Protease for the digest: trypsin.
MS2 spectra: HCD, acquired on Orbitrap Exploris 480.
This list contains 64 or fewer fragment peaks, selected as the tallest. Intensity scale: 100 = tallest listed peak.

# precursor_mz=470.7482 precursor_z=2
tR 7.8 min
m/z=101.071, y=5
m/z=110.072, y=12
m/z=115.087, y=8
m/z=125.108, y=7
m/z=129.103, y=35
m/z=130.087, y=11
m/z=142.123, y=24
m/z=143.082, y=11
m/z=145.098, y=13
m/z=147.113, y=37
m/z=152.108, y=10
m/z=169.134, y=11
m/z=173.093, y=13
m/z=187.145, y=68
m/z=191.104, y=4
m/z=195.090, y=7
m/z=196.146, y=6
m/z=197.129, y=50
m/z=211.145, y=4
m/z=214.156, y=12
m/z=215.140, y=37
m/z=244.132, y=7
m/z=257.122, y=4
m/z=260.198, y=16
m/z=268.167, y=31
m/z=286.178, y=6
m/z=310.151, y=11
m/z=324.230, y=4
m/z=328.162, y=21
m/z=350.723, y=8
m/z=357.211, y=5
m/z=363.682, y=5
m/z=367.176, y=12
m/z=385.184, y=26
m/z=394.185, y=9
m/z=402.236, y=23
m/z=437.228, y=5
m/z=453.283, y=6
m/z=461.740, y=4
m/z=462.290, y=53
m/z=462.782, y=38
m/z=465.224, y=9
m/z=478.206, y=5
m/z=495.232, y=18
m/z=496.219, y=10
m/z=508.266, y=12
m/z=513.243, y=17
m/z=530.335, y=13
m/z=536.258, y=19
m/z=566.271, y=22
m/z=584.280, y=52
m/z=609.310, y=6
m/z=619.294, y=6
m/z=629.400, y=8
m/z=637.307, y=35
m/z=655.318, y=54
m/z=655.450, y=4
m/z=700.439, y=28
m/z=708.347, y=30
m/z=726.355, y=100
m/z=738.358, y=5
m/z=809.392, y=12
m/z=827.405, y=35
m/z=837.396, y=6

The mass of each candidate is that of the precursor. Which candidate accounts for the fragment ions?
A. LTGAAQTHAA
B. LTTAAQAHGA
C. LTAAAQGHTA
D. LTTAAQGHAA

C

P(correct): 99%
What each peak is: {"y2 +TA": 191.10, "y3 +H": 328.16, "y4 +G": 385.18, "y5 +Q": 513.24, "y5²⁺": 257.12, "y6 +A": 584.28, "y7 +A": 655.32, "y8 +A": 726.36, "y8²⁺": 363.68, "y9 +T": 827.41, "b2 +LT": 215.14, "b3 +A": 286.18, "b4 +A": 357.21, "y2-H2O": 173.09, "y3-H2O": 310.15, "y4-H2O": 367.18, "y5-H2O": 495.23, "y5-NH3": 496.22, "y6-H2O": 566.27, "y7-H2O": 637.31, "y8-H2O": 708.35, "y9-H2O": 809.39, "b2-H2O": 197.13, "b3-H2O": 268.17, "a2": 187.15, "precursor-H2O²⁺": 461.74, "AA-CO internal": 115.09, "AA internal": 143.08, "GH internal": 195.09, "TAA internal": 244.13, "AQGH internal": 394.19, "imm Q": 101.07, "imm H": 110.07}